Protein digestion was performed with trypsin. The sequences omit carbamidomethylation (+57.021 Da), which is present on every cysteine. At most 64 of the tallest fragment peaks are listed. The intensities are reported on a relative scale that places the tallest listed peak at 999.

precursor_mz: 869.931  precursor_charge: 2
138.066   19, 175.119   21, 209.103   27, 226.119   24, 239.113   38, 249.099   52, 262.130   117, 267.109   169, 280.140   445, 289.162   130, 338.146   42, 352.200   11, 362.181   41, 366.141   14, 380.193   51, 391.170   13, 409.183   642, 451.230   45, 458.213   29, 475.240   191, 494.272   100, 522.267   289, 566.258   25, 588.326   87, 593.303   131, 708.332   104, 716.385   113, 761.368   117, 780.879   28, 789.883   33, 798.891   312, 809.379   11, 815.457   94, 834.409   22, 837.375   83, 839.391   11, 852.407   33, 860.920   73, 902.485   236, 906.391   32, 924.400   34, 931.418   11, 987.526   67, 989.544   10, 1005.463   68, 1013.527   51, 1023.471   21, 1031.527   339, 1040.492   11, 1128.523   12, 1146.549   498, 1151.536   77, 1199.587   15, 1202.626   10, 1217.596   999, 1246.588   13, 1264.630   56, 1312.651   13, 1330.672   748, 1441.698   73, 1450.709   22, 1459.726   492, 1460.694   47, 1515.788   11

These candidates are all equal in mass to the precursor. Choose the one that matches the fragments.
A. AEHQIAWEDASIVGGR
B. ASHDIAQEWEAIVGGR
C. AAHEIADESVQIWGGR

Choice C (AAHEIADESVQIWGGR). Match counts for b and y ions: 5 for A, 4 for B and 24 for C.

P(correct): 0.99
Identified fragments:
y1: 175.12
int AH: 209.10
int HE-CO: 239.11
int HE-H2O: 249.10
b3-H2O: 262.13
int HE: 267.11
b3: 280.14
y3: 289.16
int AHE: 338.15
int HEI-H2O: 362.18
int HEI: 380.19
b4-H2O: 391.17
b4: 409.18
int AHEI: 451.23
y4-NH3: 458.21
y4: 475.24
a5: 494.27
b5: 522.27
y5: 588.33
b6: 593.30
b7: 708.33
y6: 716.39
y14-H2O(2+): 789.88
y14(2+): 798.89
a8: 809.38
y7: 815.46
y15(2+): 834.41
b8: 837.38
p-H2O(2+): 860.92
y8: 902.49
b9-H2O: 906.39
b9: 924.40
b10-H2O: 1005.46
y9-H2O: 1013.53
b10: 1023.47
y9: 1031.53
y10: 1146.55
b11: 1151.54
y11-H2O: 1199.59
y11: 1217.60
y12-H2O: 1312.65
y12: 1330.67
y13-H2O: 1441.70
b13: 1450.71
y13: 1459.73